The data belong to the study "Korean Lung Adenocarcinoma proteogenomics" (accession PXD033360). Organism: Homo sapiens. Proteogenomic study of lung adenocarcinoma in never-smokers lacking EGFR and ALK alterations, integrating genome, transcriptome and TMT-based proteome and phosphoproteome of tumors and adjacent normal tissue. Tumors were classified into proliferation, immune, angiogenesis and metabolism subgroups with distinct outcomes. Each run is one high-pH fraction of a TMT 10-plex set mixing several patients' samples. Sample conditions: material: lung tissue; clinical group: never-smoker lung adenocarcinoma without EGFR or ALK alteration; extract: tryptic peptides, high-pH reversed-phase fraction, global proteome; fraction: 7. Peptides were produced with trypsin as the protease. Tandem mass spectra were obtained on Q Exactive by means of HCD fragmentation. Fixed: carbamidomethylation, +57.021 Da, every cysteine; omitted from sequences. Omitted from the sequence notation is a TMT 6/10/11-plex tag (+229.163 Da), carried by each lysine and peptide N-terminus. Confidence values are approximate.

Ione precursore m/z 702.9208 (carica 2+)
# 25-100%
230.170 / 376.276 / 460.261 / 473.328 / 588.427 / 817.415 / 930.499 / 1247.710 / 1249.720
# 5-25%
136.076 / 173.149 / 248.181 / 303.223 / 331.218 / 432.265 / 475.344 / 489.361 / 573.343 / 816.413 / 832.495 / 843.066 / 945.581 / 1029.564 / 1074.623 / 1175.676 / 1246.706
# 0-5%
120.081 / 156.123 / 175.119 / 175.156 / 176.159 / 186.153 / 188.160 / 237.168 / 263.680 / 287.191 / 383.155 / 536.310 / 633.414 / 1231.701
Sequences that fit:
- TELEDLVK [99%]
Modified residues: only the fixed ones | Molecular formula: C57[13C]8H111N11[15N]2O20 | Species: Homo sapiens | Order not shown by the fragments: E4-D5
Fragment matches: intact tag = 230.170, a1 = 303.223, b1 = 331.218, y1 = 376.276, a2 = 432.265, b2 = 460.261, y2 = 475.344, b3 = 573.343, y3 = 588.427, b5 = 817.415, y5 = 832.495, b6 = 930.499, y6 = 945.581, b7 = 1029.564, y7 = 1074.623